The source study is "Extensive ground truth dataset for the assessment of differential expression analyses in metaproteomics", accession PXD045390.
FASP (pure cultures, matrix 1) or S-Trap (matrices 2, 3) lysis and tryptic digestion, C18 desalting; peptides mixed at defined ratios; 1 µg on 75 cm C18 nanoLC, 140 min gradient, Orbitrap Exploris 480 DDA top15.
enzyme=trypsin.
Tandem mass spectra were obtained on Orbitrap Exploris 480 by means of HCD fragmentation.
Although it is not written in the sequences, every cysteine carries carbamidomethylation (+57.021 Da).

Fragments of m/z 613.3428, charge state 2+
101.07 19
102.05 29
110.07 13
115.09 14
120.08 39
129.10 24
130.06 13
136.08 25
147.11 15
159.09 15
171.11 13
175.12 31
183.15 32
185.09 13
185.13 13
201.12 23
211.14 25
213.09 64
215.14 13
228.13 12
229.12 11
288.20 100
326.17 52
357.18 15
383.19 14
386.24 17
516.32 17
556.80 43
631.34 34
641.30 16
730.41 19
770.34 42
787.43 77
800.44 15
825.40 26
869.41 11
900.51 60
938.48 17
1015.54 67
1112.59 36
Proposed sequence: IPDLGVDLDIR
Conf.: 0.99
Formula: C54H92N14O18
Calculated mass: 1224.6714 Da
Precursor mass error: -0.3 ppm
Share of listed intensity explained: 66%
Backbone bonds with an ion: 9 of 10
Precursor neutral mass: 1224.671 Da
Residues whose order the peaks leave open: L8-D9
Fragment matches: 171.11 is int. LG, 175.12 is y1, 183.15 is a2, 185.09 is int. PD-CO, 201.12 is int. DL-CO, 211.14 is b2, 213.09 is int. PD, 229.12 is int. DL, 288.20 is y2, 326.17 is b3, 383.19 is int. PDLG, 516.32 is y4, 556.80 is y10^2, 631.34 is y5, 730.41 is y6, 787.43 is y7, 900.51 is y8, 938.48 is b9, 1015.54 is y9, 1112.59 is y10